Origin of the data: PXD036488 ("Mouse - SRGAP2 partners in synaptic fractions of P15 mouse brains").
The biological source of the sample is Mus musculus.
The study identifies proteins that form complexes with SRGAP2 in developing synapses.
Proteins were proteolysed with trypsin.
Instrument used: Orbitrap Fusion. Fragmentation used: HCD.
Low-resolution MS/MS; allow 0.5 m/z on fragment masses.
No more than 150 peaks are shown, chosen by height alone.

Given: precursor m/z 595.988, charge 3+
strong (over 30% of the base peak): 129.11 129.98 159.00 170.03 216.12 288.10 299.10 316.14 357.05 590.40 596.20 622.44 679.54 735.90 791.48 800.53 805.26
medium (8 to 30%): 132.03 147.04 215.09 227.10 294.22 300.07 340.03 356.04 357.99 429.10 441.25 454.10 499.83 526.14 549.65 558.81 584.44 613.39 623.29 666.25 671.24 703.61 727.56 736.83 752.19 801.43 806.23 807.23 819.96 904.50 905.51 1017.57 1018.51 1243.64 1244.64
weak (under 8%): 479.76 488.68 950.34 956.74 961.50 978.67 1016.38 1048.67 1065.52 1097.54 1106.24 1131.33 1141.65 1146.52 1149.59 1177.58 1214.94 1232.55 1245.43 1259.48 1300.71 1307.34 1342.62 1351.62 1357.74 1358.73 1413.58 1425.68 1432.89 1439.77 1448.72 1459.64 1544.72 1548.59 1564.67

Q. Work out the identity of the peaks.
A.
y1 +K 147.04
y2 +F 294.22
y3 +F 441.25
y6 +ARH 805.26
y7 +V 904.50
y8 +I 1017.57
y8^3 340.03
y9 +E 1146.52
y10 +P 1243.64
y10^2 622.44
y11 +N 1357.74
y11^2 679.54
y12^2 +L 735.90
y13^2 +E 800.53
b2 +WE 316.14
b3 +L 429.10
b3^2 215.09
y1-H2O 129.11
y10-H2O^2 613.39
y13-H2O^2 791.48
b6-NH3 752.19
a2 288.10
imm. W 159.00
y6 13C 806.23
y7 13C 905.51
y8 13C 1018.51
y10 13C 1244.64
y11 13C 1358.73

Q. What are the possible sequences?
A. {"WELNPEIVARHFFK": "very strong, 99%"}

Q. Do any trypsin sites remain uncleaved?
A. 1; cleavage was missed after R10.

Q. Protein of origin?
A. Large ribosomal subunit protein bL9m (Mrpl9, Q99N94), residues 179 to 192.